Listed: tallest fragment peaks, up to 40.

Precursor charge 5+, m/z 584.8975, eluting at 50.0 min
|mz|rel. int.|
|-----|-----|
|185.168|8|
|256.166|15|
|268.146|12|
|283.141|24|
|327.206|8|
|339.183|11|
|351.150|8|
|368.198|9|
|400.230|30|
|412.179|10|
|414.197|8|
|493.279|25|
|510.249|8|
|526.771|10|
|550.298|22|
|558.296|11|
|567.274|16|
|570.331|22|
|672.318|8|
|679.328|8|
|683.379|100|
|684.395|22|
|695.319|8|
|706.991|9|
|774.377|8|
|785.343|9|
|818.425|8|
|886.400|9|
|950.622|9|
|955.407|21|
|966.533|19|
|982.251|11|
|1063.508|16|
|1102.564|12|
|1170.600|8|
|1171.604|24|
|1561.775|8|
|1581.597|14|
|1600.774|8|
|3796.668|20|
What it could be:
  GPAGPIGPP(+15.99)GPAGQP(+15.99)GDKGEGGAP(+15.99)GLP(+15.99)GIAGPR | 35%
Fragment annotation:
400.23: y4
570.33: y6
683.38: y7
966.53: y10
283.14: b4
493.28: b6
550.30: b7
1170.60: b14
414.20: int. P(+15.99)GDK

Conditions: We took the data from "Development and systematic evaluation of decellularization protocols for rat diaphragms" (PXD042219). Sample origin: Rattus norvegicus. About 5 mg decellularized diaphragm tissue was homogenized and lyophilized, then digested by filter-aided sample preparation (FASP). Nano-LC (UltiMate 3000) coupled to an ESI-QTOF Impact II mass spectrometer. Protein digestion was performed with trypsin. These spectra were measured on impact II.